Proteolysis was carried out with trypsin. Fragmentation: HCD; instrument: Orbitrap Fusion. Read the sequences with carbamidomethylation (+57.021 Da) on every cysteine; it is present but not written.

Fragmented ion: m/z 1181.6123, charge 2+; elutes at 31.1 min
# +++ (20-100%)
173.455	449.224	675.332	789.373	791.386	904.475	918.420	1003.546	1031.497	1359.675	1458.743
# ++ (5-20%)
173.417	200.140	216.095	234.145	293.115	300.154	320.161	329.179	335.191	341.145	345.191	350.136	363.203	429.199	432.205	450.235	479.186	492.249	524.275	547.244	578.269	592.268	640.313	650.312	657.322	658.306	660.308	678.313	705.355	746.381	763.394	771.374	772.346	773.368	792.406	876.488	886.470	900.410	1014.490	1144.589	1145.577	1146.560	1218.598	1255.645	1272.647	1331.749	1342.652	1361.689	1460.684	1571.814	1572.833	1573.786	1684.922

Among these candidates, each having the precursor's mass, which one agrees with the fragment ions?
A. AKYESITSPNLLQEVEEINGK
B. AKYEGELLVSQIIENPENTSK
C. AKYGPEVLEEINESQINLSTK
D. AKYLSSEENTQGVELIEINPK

Choice B (AKYEGELLVSQIIENPENTSK). Ion matches (b and y): 3 for A, 20 for B, 3 for C and 3 for D.

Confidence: 99%
Marked peaks: y(6) 675.332, y(12) 1359.675, y(7) 789.373, y(8) 918.420, y(9) 1031.497, y(13) 1458.743, b(7) 791.386, b(8) 904.475, b(9) 1003.546, b(6) 678.313, y(10) 1144.589, b(2) 200.140, int ENP 341.145, y(3) 335.191, b(3) 363.203, b(7)-H2O 773.368, y(6)-NH3 658.306, b(4) 492.249, y(14) 1571.814, y(7)-NH3 772.346, int YE 293.115, y(6)-H2O 657.322, a(7) 763.394, int SQI 329.179, b(3)-H2O 345.191, int GEL 300.154, b(6)-H2O 660.308, y(11) 1272.647, a(8) 876.488, y(12)-NH3 1342.652, y(8)-H2O 900.410, y(15) 1684.922, y(2) 234.145, y(4)-NH3 432.205, int YEG 350.136, a(6) 650.312, y(9)-NH3 1014.490, b(8)-H2O 886.470, y(7)-H2O 771.374, y(5) 578.269, int EGEL 429.199